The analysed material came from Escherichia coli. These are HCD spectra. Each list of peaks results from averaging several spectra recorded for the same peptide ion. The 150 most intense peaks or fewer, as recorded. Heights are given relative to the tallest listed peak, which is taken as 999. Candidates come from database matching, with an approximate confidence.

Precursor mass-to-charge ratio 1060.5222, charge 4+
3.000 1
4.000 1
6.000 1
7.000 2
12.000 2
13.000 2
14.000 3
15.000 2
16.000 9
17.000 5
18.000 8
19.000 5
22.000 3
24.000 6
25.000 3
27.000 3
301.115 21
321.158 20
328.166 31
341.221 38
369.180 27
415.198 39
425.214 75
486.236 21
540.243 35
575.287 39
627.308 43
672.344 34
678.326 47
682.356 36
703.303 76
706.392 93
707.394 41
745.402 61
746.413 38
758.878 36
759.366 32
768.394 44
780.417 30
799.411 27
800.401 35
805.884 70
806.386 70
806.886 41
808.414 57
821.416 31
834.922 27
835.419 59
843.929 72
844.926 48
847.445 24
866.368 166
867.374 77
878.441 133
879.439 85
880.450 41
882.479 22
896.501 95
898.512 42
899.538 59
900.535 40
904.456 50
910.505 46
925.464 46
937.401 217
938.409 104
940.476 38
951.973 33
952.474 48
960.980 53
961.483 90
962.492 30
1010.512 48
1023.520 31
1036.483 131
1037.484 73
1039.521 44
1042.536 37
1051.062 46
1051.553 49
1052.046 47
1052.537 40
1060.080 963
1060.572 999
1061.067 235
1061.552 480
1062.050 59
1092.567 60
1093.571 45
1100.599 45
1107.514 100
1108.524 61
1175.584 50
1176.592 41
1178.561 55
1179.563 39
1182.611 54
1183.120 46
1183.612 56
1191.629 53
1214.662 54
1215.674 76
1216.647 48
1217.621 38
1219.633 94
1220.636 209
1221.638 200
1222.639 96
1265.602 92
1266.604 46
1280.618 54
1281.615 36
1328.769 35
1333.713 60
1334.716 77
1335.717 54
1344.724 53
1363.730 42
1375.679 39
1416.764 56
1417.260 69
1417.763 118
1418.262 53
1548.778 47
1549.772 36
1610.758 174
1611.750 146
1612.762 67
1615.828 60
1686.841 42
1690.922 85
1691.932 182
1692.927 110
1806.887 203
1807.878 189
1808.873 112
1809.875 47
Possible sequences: {"QIADDYQQALRDVVAYAVQN[Deamidated]GIPVPTFSAAVAYYDSYR": "fairly confident"}
Mods: deamidation on N20
Explained intensity: 32%
Bond coverage: 18 of 37
Fragment ions: y3 425.214 | y4 540.243 | y5 703.303 | y6 866.368 | y7 937.401 | y8 1036.483 | y9 1107.514 | y10 1178.561 | y11 1265.602 | y14 1610.758 | y14^2 805.884 | y16 1806.887 | b13^2 758.878 | b14 1615.828 | b14^2 808.414 | b15 1686.841 | b15^2 843.929 | b16^2 925.464 | b17^2 960.980 | b18^2 1010.512 | b25^2 1363.730 | y2-NH3 321.158 | b14-H2O^2 799.411 | b15-H2O^2 834.922 | b15-NH3^2 835.419 | b17-H2O^2 951.973 | b17-NH3^2 952.474 | int. QN[Deamidated]G 301.115 | int. QQA 328.166 | int. PTFSAA 575.287 | y14^2 M+1 806.386 | y14^2 M+2 806.886 | y6 M+1 867.374 | y7 M+1 938.409 | b17^2 M+1 961.483 | y8 M+1 1037.484 | y9 M+1 1108.524 | y10 M+1 1179.563 | y11 M+1 1266.604 | y14 M+1 1611.750 | y14 M+2 1612.762 | y16 M+1 1807.878 | y16 M+2 1808.873 | y16 M+3 1809.875